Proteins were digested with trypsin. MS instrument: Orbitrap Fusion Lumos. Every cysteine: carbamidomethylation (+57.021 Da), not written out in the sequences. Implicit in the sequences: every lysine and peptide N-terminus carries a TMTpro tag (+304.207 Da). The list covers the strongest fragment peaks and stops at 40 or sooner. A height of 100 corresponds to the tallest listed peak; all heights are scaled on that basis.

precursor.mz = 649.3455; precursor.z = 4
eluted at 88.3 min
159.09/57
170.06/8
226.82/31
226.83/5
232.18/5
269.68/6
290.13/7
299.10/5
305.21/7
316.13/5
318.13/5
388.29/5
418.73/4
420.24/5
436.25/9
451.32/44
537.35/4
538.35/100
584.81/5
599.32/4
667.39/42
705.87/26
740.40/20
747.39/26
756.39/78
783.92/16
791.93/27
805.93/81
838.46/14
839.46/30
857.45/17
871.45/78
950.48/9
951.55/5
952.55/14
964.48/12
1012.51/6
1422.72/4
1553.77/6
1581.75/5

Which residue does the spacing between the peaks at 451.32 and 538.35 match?
A residue mass of 87.03, that of serine (S), matches the observed gap of 87.03.

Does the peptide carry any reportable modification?
The answer is no.

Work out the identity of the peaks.
y1 +K (451.32) | y2 +S (538.35) | y2²⁺ (269.68) | y3 +E (667.39) | y10²⁺ (791.93) | b1 +M (436.25) | b2 +Y (599.32) | b6 (1012.51) | b7²⁺ +R (584.81) | b9²⁺ +LE (705.87) | b10²⁺ +T (756.39) | b11²⁺ +V (805.93) | b12²⁺ +M (871.45) | b13²⁺ +W (964.48) | y4-NH3²⁺ (418.73) | b10-H2O²⁺ (747.39) | internal MW-CO (290.13) | internal WE (316.13) | internal MW (318.13) | W immonium (159.09) | whole tag (305.21)

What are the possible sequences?
MYNIADRLETVMWESK [99%]